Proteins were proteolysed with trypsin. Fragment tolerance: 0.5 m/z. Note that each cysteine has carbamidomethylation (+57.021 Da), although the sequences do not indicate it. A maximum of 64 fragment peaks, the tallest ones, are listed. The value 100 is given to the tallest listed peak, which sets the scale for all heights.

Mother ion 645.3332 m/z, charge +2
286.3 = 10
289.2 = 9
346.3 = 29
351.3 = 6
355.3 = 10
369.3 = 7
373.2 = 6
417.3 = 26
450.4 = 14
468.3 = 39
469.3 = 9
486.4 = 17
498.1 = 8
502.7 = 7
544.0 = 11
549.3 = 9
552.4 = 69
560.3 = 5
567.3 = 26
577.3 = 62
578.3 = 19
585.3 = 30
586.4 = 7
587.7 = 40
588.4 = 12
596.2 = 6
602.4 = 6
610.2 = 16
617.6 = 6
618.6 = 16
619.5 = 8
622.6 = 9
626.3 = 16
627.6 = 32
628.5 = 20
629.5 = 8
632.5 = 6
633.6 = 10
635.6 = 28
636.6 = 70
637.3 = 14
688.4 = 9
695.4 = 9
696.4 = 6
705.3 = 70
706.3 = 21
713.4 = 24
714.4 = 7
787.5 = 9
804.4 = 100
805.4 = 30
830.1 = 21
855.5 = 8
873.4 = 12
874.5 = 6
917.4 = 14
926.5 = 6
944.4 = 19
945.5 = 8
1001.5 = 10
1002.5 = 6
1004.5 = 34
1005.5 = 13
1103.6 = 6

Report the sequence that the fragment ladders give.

The precursor, m/z 645.3332 with charge state 2+, has neutral mass 1288.652 Da.

y series, read from the C-terminus, starting from water plus a proton (19.018):
y2 289.2: +270.2 = a gap that could be N + R
y3 346.3: +57.1 = G
y4 417.3: +71.0 = A
y5 577.3: +160.0 = C(+57.02)
y6 705.3: +128.0 = K/Q
y7 804.4: +99.1 = V
y8 917.4: +113.0 = L/I
y9 1004.5: +87.1 = S
y10 1103.6: +99.1 = V
Delta (MH+ - last y): 186.1 = a gap that could be W, or A + D, or E + G, or S + V

b ladder (N-terminus first), start = proton (1.007):
b? 286.3: +285.3 = a gap that could be E + R, or V + W
b? 373.2: +86.9 = S
b? 486.4: +113.2 = L/I
b? 585.3: +98.9 = V
b? 713.4: +128.1 = K/Q
b? 873.4: +160.0 = C(+57.02)
b? 944.4: +71.0 = A
b? 1001.5: +57.1 = G
Step from the last b ion to MH+ less water: 270.1 = a gap that could be N + R

Partial sequence: (186.1 Da)VSLV(K/Q)CAG(270.2 Da). I and L are not distinguished.

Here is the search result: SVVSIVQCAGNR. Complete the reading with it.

The gap of 186.1 is SV, calculated 186.100.
The gap of 270.2 is NR, calculated 270.144.
Whole peptide: calculated 1288.656 Da, measured 1288.652.

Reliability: 99%
Assigned peaks: 286.3 b3, 289.2 y2, 346.3 y3, 355.3 b4-H2O, 373.2 b4, 417.3 y4, 468.3 b5-H2O, 469.3 b5-H2O isotope, 486.4 b5, 552.4 y10 2+, 560.3 y5-NH3, 567.3 b6-H2O, 577.3 y5, 578.3 y5 isotope, 585.3 b6, 586.4 b6 isotope, 636.6 prec-H2O 2+, 695.4 b7-H2O, 705.3 y6, 706.3 y6 isotope, 713.4 b7, 714.4 b7 isotope, 804.4 y7, 805.4 y7 isotope, 855.5 b8-H2O, 873.4 b8, 874.5 b8 isotope, 917.4 y8, 926.5 b9-H2O, 944.4 b9, 945.5 b9 isotope, 1001.5 b10, 1002.5 b10 isotope, 1004.5 y9, 1005.5 y9 isotope, 1103.6 y10